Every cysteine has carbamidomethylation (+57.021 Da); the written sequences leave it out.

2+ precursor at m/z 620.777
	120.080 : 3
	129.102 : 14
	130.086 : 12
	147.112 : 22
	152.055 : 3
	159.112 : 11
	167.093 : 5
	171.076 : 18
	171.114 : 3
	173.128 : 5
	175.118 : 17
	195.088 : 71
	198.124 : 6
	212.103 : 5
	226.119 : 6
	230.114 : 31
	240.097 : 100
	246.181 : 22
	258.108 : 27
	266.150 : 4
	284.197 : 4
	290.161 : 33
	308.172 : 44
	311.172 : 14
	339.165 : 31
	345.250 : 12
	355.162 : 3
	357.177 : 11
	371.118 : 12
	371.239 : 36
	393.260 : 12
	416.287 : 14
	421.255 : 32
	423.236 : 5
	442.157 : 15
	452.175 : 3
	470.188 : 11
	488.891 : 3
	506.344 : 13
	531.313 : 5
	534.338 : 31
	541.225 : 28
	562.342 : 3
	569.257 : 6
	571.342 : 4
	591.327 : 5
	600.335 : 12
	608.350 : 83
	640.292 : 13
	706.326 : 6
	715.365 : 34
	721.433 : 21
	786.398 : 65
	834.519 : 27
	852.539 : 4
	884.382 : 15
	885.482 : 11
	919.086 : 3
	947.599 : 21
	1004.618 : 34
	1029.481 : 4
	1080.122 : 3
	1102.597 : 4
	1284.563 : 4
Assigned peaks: 147.112 -> y1 | 246.181 -> y2 | 345.250 -> y3 | 416.287 -> y4 | 531.313 -> y5 | 884.382 -> y8 | 171.076 -> b2 | 258.108 -> b3 | 357.177 -> b4 | 129.102 -> y1-H2O | 130.086 -> y1-NH3 | 600.335 -> y6-H3PO4 | 715.365 -> y7-H3PO4 | 786.398 -> y8-H3PO4 | 240.097 -> b3-H2O | 339.165 -> b4-H2O | 230.114 -> a3
ID: [Acetyl]-AGSVADS[Phospho]DAVVK
ID confidence: confident
PTMs: acetylation on the N-terminus and phosphorylation on S7 | Theoretical neutral mass: 1239.5384 Da | Bonds covered: 8 of 11 | From protein: Galectin-related protein (Lgalsl, Q8VED9) | Protein's organism: Mus musculus

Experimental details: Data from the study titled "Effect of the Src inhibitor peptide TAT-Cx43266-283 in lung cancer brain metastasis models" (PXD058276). The sample was prepared from Mus musculus. The sample: extract: phosphopeptides (titanium dioxide enrichment). The proteins underwent trypsin digestion. The mass spectrometer used for acquisition was Q Exactive.